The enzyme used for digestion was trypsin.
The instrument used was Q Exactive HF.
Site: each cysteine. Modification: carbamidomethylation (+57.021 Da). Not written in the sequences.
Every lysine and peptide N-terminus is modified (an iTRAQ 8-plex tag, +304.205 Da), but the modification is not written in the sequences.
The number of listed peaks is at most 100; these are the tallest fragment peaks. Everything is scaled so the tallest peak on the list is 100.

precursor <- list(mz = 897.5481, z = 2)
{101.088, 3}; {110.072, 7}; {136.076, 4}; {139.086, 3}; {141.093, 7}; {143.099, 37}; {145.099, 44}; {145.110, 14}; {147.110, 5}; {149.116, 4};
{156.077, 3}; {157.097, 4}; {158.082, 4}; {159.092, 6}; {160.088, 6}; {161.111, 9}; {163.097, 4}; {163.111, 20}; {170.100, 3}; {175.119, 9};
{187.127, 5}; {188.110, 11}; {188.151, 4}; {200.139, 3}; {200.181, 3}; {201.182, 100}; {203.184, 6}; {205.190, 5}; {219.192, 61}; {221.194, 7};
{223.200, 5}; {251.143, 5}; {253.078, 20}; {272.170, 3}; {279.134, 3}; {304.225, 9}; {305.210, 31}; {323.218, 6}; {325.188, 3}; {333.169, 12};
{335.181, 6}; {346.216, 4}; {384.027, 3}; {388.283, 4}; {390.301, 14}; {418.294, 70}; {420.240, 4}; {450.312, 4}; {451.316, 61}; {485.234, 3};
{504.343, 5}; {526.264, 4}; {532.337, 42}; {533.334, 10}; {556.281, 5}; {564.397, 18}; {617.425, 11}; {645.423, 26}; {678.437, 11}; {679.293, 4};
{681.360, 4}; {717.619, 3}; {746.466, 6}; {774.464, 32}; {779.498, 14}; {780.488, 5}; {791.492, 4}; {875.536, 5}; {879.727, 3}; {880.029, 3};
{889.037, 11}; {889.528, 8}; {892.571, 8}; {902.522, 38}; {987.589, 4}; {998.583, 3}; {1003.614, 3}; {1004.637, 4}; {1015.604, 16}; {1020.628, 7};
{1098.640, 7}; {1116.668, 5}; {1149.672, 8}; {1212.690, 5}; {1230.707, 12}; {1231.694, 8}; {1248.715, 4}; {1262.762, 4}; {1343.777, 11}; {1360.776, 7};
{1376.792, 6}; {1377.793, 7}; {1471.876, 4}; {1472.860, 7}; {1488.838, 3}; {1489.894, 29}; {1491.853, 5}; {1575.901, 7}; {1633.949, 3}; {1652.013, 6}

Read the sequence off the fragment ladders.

Precursor record: m/z 897.5481 | charge 2+ | neutral mass 1793.082 Da.

y ions, from the C-terminus, starting at water plus a proton (19.018):
y1 451.316: +432.298 = K(+304.21)
y2 564.397: +113.081 = L/I
y3 678.437: +114.040 = N
y4 779.498: +101.061 = T
y5 892.571: +113.073 = L/I
y6 1020.628: +128.057 = Q
y7 1149.672: +129.044 = E
y8 1262.762: +113.090 = L/I
y9 1376.792: +114.030 = N
Last y -> MH+ (whole peptide): 417.30 = L/I with the terminal +304.21

Stepping through the b ions from the N-terminus, beginning from a proton (1.007):
b1 418.294: +417.287 = L/I with the terminal +304.21
b2 532.337: +114.043 = N
b3 645.423: +113.086 = L/I
b4 774.464: +129.041 = E
b5 902.522: +128.058 = Q
b6 1015.604: +113.082 = L/I
b7 1116.668: +101.064 = T
b8 1230.707: +114.039 = N
b9 1343.777: +113.070 = L/I
Delta (MH+ - H2O - last b): 432.30 = K(+304.21)

The spectrum is assigned to LNLEQLTNLK, calculated mass 1793.087 Da. Caveat: nothing in these steps tells L from I.

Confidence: 99%
Peaks accounted for:
- 418.294: b1
- 451.316: y1
- 532.337: b2
- 902.522: b5
- 774.464: b4
- 305.210: whole tag
- 645.423: b3
- 564.397: y2
- 1015.604: b6
- 779.498: y4
- 390.301: a1
- 1230.707: b8
- 889.037: parent-NH3²⁺
- 1343.777: b9
- 678.437: y3
- 617.425: a3
- 1149.672: y7
- 892.571: y5
- 1377.793: y9+i
- 1098.640: b7-H2O
- 1020.628: y6
- 1376.792: y9
- 746.466: a4
- 1116.668: b7
- 1212.690: b8-H2O
- 504.343: a2
- 875.536: y5-NH3
- 1262.762: y8
- 485.234: internal NLEQ
- 1003.614: y6-NH3
- 998.583: b6-NH3